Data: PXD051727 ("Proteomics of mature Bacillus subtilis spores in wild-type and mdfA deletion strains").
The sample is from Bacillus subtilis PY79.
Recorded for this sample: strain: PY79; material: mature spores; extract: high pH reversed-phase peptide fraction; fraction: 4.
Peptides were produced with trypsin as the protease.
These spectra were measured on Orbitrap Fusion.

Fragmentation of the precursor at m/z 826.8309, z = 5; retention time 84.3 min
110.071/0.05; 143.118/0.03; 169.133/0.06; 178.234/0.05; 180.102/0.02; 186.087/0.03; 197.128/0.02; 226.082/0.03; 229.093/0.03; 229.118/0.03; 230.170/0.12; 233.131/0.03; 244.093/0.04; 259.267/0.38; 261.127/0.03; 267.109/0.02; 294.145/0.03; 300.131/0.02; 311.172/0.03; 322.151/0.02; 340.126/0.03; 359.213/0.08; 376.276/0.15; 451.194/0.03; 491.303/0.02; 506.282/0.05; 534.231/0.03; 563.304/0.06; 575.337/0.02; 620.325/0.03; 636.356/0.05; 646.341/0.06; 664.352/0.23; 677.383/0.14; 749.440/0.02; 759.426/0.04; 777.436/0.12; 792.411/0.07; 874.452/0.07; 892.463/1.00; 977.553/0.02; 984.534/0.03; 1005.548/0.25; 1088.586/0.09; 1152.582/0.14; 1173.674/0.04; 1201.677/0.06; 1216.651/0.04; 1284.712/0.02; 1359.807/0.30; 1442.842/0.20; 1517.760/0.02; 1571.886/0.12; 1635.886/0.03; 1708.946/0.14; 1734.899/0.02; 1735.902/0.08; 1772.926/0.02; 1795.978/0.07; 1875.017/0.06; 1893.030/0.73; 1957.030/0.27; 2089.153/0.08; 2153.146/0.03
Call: [TMT6plex]-EFGTLDIM[Oxidation]INNAGLENPVPSHEM[Oxidation]PLK[TMT6plex]DWDK[TMT6plex] [99%]
Modified residues: a TMT 6/10/11-plex tag on the N-terminus, oxidation on M8, oxidation on M23, a TMT 6/10/11-plex tag on K26 and a TMT 6/10/11-plex tag on K30
Formula: C175[13C]12H292N41[15N]3O56S2
Calculated mass: 4129.1109 Da
From protein: Glucose 1-dehydrogenase (gdh, P12310)
Organism: Bacillus subtilis
Measured neutral mass: 4129.118 Da
Stretches of unproven order: I9-L14, E15-N16, P17-V18, P19-H21, E22-M23, P24-L25
Fragment assignments: 110.071 = imm. H | 169.133 = int(PV-28) | 186.087 = int(NA) | 197.128 = int(PV) | 226.082 = int(EN-18) | 229.093 = int(NN) | 229.118 = int(LD) | 230.170 = cleaved tag | 233.131 = int(IM[Oxidation]-28) | 244.093 = int(EN) | 261.127 = int(IM[Oxidation]) | 267.109 = int(HE) | 300.131 = int(NNA) | 311.172 = int(NPV) | 322.151 = int(PSH) | 359.213 = b1 | 376.276 = y1 | 451.194 = int(PSHE) | 491.303 = y2 | 506.282 = b2 | 563.304 = b3 | 575.337 = y5^2 | 636.356 = a4 | 646.341 = b4-18 | 664.352 = b4 | 677.383 = y3 | 749.440 = a5 | 759.426 = b5-18 | 777.436 = b5 | 792.411 = y4 | 874.452 = b6-18 | 892.463 = b6 | 977.553 = a7 | 984.534 = int(PLK[TMT6plex]DWD) | 1005.548 = b7 | 1088.586 = b8-64 | 1152.582 = b8 | 1201.677 = b9-64 | 1359.807 = y7 | 1442.842 = y8-64 | 1571.886 = y9-64 | 1635.886 = y9 | 1708.946 = y10-64 | 1734.899 = b14 | 1795.978 = y11-64 | 1893.030 = y12-64 | 1957.030 = y12 | 2089.153 = y14-64 | 2153.146 = y14